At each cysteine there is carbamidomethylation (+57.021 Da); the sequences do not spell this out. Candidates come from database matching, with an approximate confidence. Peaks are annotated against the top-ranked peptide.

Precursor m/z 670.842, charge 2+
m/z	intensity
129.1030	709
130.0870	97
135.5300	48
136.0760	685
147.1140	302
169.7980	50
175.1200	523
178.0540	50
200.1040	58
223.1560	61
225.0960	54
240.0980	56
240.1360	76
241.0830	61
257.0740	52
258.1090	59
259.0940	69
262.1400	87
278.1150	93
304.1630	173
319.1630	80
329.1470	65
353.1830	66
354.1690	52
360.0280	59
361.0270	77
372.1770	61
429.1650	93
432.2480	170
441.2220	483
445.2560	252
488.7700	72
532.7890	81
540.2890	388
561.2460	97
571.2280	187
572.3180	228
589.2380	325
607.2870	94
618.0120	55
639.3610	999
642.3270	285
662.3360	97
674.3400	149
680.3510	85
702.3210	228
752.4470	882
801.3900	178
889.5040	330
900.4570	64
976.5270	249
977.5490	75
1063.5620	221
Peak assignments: 175.1200 -> y(1), 304.1630 -> y(2), 441.2220 -> y(3), 540.2890 -> y(4), 639.3610 -> y(5), 752.4470 -> y(6), 889.5040 -> y(7), 445.2560 -> y(7)^2, 976.5270 -> y(8), 488.7700 -> y(8)^2, 1063.5620 -> y(9), 642.3270 -> y(11)^2, 278.1150 -> b(3), 589.2380 -> b(6), 702.3210 -> b(7), 801.3900 -> b(8), 900.4570 -> b(9), 571.2280 -> b(6)-18, 561.2460 -> a(6), 662.3360 -> precursor-17^2, 136.0760 -> imm. Y
Hits:
1) GGYSSHIVVHER, probability 99%
Modifications: none
Elemental formula: C58H89N19O18
Monoisotopic mass: 1339.6633 Da
Share of listed intensity explained: 67%
Bond coverage: 10 of 11
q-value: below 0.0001
Measured neutral mass: 1339.669 Da

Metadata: In terms of species, the sample is from Arabidopsis thaliana. Experimental condition: strain: Col-0; genotype: wild type; material: seedlings (cotyledons); treatment: lincomycin; time: 6 days after sowing; extract: soluble protein fraction. Digestion was done with trypsin. Instrument = Q Exactive.